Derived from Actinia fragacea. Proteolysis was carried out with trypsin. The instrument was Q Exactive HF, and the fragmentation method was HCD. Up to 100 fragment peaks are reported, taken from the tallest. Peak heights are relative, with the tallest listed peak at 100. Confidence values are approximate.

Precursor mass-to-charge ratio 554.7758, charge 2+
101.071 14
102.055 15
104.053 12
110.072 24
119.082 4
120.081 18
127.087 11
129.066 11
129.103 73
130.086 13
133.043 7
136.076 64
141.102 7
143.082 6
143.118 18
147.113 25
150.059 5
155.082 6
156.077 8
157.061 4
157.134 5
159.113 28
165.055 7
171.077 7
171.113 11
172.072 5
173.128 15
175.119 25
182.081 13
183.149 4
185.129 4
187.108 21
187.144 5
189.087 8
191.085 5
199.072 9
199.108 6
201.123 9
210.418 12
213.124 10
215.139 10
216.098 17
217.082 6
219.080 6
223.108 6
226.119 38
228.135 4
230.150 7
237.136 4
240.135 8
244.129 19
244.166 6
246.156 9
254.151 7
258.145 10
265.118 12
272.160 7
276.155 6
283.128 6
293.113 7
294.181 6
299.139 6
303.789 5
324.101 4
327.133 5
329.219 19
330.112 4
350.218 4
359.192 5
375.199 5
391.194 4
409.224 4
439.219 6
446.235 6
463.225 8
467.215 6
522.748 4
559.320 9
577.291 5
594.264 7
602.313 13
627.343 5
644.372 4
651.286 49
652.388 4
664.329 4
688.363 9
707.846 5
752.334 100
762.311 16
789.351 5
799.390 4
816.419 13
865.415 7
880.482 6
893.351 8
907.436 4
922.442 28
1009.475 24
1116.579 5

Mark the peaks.
y1 (175.12), y4 (463.23), y5 (594.26), y6 (651.29), y7 (752.33), y8 (865.42), y9 (922.44), y10 (1009.48), b2 (187.11), b3 (244.13), b3-H2O (226.12), a2 (159.11), int SGI-H2O (240.14), int GIT-H2O (254.15), int SGI (258.15), int GIT (272.16), int SGIT (359.19), imm. M (104.05)

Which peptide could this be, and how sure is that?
{"VSGITGMSNSR": "99%"}

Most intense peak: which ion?
The signal at m/z 752.334 is annotated y7: the last 7 residues (TGMSNSR), charge 1+.

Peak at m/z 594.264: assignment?
The peak at m/z 594.264 is the ion y5, which here means the last 5 residues (MSNSR), charge 1+.

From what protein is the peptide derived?
Sushi, von Willebrand factor type A, EGF and pentraxin domain-containing protein 1-like isoform X1 (LOC116286217, A0A6P8GYC5, Actinia tenebrosa), residues 1681 to 1691.

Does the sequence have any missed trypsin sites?
Missed sites: 0.